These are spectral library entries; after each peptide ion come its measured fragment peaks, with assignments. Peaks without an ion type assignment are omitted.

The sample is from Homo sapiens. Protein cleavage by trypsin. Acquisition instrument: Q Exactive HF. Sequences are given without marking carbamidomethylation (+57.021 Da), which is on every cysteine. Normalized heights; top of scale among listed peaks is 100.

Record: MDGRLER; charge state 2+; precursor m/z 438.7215
104.053 (15) [imm. M]
112.087 (5) [imm. R-NH3]
158.092 (3) [y1-NH3]
175.119 (23) [y1]
214.129 (1) [int GR]
219.079 (3) [a2]
247.074 (4) [b2]
278.663 (3) [y4-NH3++]
287.135 (1) [y2-NH3]
304.160 (3) [y2]
307.175 (3) [y5-NH3++]
315.688 (100) [y5++]
364.690 (2) [y6-NH3++]
373.201 (3) [y6++]
417.246 (7) [y3]
429.719 (2) [precursor-H2O++]
430.210 (3) [precursor-NH3++]
460.197 (2) [b4]
613.343 (9) [y5-NH3]
674.327 (2) [a6]
702.327 (3) [b6]
728.371 (14) [y6-NH3]
Est. probability: 0.99

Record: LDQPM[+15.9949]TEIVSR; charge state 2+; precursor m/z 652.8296
101.071 (50) [imm. Q]
175.119 (11) [y1]
201.123 (12) [a2]
217.099 (1) [int PM[+15.9949]-CO]
229.119 (24) [b2]
244.092 (8) [int DQ]
245.095 (13) [int PM[+15.9949]]
245.123 (2) [y2-NH3]
262.151 (16) [y2]
329.182 (2) [a3]
339.166 (1) [b3-H2O]
346.143 (3) [int PM[+15.9949]T]
357.178 (10) [b3]
361.220 (16) [y3]
417.212 (2) [y7-H2O++]
426.221 (2) [y7++]
442.745 (18) [y8-CH4SO++]
465.739 (11) [y8-H2O++]
474.303 (17) [y4]
474.745 (60) [y8++]
529.769 (21) [y9-H2O++]
603.347 (14) [y5]
686.380 (3) [y6-H2O]
704.394 (29) [y6]
787.432 (12) [y7-CH4SO]
851.426 (11) [y7]
884.483 (100) [y8-CH4SO]
948.481 (52) [y8]
1059.517 (2) [y9-NH3]
1191.576 (2) [y10]
Est. probability: 0.99

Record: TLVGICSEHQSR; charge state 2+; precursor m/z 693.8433
101.072 (8) [imm. Q]
187.144 (100) [a2]
215.139 (96) [b2]
371.229 (10) [b4]
452.193 (27) [y7++]
527.267 (28) [y4]
537.245 (16) [y9++]
586.783 (32) [y10++]
743.346 (40) [y6]
903.377 (83) [y7]
1073.469 (71) [y9]
1172.544 (36) [y10]
Est. probability: 0.99